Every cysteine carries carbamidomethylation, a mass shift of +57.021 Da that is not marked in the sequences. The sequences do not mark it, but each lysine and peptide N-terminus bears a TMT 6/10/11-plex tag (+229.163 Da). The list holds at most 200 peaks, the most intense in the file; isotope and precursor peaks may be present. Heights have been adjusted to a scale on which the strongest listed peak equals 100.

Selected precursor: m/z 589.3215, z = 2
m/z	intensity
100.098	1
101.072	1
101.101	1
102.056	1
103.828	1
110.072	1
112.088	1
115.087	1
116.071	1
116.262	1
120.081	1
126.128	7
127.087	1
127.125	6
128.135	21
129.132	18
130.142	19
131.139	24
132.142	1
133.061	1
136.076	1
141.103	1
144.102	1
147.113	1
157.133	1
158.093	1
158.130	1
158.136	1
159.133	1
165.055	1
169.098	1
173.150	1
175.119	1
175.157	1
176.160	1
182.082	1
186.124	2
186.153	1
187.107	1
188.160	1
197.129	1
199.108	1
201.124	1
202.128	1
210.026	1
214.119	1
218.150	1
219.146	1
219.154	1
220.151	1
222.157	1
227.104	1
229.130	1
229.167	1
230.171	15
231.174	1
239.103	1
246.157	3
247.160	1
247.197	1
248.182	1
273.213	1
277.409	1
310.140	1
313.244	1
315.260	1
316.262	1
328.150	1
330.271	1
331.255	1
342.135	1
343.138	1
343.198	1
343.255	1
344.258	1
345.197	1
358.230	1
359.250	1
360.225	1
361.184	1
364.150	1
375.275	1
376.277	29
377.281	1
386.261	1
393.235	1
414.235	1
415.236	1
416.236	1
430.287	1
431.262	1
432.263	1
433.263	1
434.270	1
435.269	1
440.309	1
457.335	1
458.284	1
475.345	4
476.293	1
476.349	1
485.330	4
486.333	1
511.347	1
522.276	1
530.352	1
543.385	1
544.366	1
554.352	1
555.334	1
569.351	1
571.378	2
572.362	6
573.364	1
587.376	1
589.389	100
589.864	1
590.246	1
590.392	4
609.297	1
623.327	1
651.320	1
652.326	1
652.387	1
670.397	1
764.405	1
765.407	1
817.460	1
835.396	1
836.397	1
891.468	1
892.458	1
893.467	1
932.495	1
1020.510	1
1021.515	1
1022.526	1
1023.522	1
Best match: LPETFDAR
Confidence: 35%
Close rivals: none in contention
Neutral mass: 1176.628 Da
Matched peaks: Imm-E at 102.056, Imm-R-NH3 at 112.088, Imm-F at 120.081, tag reporter at 126.128, tag reporter at 127.125, tag reporter at 128.135, tag reporter at 129.132, tag reporter at 130.142, tag reporter at 131.139, tag reporter iso1 at 132.142, y1-NH3 at 158.093, y1 at 175.119, y2-NH3 at 229.130, whole tag at 230.171, whole tag iso1 at 231.174, y2 at 246.157, y2 iso1 at 247.160, a1 at 315.260, a1 iso1 at 316.262, b1 at 343.255, b1 iso1 at 344.258, y3 at 361.184, b2 at 440.309, b3 at 569.351, y5 at 609.297, b4-H2O at 652.387, b4 at 670.397, b5 at 817.460, y7 at 835.396, y7 iso1 at 836.397, b6 at 932.495

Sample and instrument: The specimen is from Mus musculus. The proteins had been digested by trypsin. Measured on Q Exactive HF.